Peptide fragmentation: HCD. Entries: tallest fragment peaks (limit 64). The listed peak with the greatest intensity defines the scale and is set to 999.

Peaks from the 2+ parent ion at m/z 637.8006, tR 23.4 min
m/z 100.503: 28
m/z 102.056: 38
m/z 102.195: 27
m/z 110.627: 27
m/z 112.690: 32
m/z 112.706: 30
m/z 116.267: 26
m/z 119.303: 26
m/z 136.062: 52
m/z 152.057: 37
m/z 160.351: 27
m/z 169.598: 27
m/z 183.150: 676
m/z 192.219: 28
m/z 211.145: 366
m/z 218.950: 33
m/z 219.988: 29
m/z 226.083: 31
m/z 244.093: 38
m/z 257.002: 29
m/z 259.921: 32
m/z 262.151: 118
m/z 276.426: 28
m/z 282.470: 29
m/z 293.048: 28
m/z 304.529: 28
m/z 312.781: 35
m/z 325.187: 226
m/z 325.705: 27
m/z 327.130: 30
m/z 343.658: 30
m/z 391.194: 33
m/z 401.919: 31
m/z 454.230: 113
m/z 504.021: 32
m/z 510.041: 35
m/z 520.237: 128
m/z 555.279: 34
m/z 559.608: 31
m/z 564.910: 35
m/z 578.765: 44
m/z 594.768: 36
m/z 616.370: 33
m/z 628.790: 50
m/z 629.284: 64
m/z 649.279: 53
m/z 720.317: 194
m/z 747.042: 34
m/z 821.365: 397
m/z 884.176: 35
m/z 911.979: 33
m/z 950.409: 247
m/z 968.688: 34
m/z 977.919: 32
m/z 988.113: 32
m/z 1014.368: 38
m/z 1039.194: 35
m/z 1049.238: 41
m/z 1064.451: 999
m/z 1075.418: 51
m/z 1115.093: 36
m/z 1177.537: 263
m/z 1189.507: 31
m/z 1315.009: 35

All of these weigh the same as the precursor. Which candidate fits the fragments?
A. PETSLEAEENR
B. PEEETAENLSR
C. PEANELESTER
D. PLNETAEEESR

Selected: D, PLNETAEEESR.

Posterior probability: 99%
Ion assignments: {"1064.451": "y9", "183.150": "a2", "821.365": "y7", "211.145": "b2", "1177.537": "y10", "950.409": "y8", "325.187": "b3", "720.317": "y6", "520.237": "y4", "262.151": "y2", "454.230": "b4", "629.284": "prec-NH3++", "649.279": "y5", "628.790": "prec-H2O++", "102.056": "immonium E", "244.093": "internal NE", "555.279": "b5", "391.194": "y3", "226.083": "internal NE-H2O"}